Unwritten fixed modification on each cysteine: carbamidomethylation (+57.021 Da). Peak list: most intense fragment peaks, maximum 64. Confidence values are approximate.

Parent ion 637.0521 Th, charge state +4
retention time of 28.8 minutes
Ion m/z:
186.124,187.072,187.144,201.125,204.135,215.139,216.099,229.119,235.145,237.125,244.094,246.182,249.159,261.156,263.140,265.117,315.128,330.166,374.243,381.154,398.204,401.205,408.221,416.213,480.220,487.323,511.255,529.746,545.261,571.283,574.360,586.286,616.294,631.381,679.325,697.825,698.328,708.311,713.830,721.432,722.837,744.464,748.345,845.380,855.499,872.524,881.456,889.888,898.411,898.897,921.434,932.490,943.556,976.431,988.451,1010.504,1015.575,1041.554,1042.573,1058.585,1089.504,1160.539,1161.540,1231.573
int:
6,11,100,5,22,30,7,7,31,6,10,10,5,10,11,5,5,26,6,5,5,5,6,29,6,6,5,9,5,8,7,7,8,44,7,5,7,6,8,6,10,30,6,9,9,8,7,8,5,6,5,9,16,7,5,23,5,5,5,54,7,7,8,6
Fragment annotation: 261.156 is y2; 408.221 is y3; 571.283 is y4; 988.451 is y8; 244.094 is b2; 381.154 is b3; 480.220 is b4; 708.311 is b6; 921.434 is b8; 529.746 is b9^2; 586.286 is b10^2; 679.325 is b12^2; 722.837 is b13^2; 616.294 is b17^3; 713.830 is b13-H2O^2; 216.099 is a2
Sequence: NEHVMPNVHIADSISSDQYFNK, very high, 99%
Mods: none
Mass error: +3.5 ppm
Intensity explained: 15%
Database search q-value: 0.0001
Observed mass: 2544.179 Da
Stretches of unproven order: N1-E2, M5-P6, N7-V8, A11-D12, S15-D17, N21-K22
Looks chimeric with: TLDAQLGSLQVK (2+), giving 215.139 is b2; 246.182 is y2; 330.166 is b3; 374.243 is y3; 401.205 is b4; 487.323 is y4; 574.360 is y5; 631.381 is y6; 744.464 is y7; 872.524 is y8; 943.556 is y9; 1058.585 is y10

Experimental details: Recorded for this sample: organism: Plasmodium falciparum; strain: NF54; extract: streptavidin pull-down of biotinylated proteins; method: nanoLC-MS/MS Orbitrap Exploris 480 DDA positive mode. The proteins underwent trypsin digestion. Ions fragmented via HCD.